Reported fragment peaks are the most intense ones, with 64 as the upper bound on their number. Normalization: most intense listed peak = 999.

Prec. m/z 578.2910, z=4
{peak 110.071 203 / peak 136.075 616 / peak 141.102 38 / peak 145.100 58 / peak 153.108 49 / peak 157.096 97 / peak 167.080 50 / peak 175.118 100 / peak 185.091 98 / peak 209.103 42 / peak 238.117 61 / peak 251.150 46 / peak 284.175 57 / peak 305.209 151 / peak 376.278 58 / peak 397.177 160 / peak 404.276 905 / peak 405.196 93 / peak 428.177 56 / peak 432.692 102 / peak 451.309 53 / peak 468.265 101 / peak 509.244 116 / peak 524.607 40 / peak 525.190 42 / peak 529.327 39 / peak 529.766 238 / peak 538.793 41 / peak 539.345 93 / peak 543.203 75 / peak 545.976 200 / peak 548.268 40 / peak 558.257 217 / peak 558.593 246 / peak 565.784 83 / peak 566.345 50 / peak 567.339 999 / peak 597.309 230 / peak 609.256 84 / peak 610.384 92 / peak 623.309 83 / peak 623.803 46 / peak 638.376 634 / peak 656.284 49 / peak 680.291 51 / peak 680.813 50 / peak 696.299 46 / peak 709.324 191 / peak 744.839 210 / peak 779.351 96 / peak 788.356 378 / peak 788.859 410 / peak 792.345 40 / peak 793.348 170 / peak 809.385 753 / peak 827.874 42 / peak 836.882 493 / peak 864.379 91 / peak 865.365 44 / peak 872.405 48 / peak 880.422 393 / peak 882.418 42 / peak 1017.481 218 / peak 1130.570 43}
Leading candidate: [iTRAQ8plex]-VYAPSAGDDLHAPDEGHVR (very strong)
Error: +0.2 ppm
Bonds covered: 15 of 18
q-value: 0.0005
Protein match: Calcineurin-like phosphoesterase domain-containing protein (PHATRDRAFT_48680, B7G833)
Protein positions: 373-391
Precursor neutral mass: 2309.135 Da
Ion assignments: 110.071 [immonium H], 136.075 [immonium Y], 157.096 [internal-PS-CO], 167.080 [internal-PS-H2O], 175.118 [y1+], 185.091 [internal-PS], 209.103 [internal-HA], 238.117 [y6+++], 251.150 [internal-LH], 305.209 [intact tag], 376.278 [a1+], 404.276 [b1+], 405.196 [y7++], 428.177 [internal-PSAGD], 468.265 [y4+], 509.244 [y9++], 539.345 [a2+], 543.203 [internal-PSAGDD], 558.257 [y16+++], 558.593 [y16+++ 13C], 565.784 [y10++], 567.339 [b2+], 597.309 [y5+], 610.384 [a3+], 638.376 [b3+], 680.813 [y12++], 709.324 [y13++], 744.839 [y14++], 779.351 [y15-H2O++], 788.356 [y15++], 788.859 [y15++ 13C], 809.385 [y7+], 827.874 [y16-H2O++], 836.882 [y16++], 872.405 [y17++], 880.422 [y8+], 1017.481 [y9+], 1130.570 [y10+]

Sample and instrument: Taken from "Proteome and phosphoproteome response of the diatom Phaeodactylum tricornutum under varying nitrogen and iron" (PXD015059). The sample analysed here came from Phaeodactylum tricornutum. Recorded for this sample: material: cells. Proteins were subjected to digestion with trypsin. Acquisition was done on LTQ Orbitrap Velos.